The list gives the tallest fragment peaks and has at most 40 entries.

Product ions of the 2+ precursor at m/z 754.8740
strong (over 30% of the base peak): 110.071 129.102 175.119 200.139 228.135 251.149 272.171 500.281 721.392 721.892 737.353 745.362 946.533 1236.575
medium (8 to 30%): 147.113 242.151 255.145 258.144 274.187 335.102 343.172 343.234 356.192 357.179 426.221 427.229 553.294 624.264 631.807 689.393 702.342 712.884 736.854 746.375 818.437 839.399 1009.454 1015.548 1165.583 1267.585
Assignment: LQDLAEHSDPEVR, 0.99
Modified residues: none
Elemental formula: C63H101N19O24
Calculated monoisotopic mass: 1507.7267 Da
Share of listed intensity explained: 24%
Source protein: Armadillo repeat-containing X-linked protein 5 (ARMCX5, Q6P1M9)
Residues: 536-548
Neutral mass: 1507.733 Da
Order taken from the database: L1-Q2, L4-E6, S8-D9, P10-E11
Assigned peaks:
mz,ion
500.281,y4
175.119,y1
110.071,imm H
274.187,y2
357.179,b3
242.151,b2
1009.454,b9
839.399,y7
702.342,y6
1267.585,y11

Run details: Organisms in this study: Homo sapiens and Mus musculus. Digestion protease: trypsin. The data come from Q Exactive.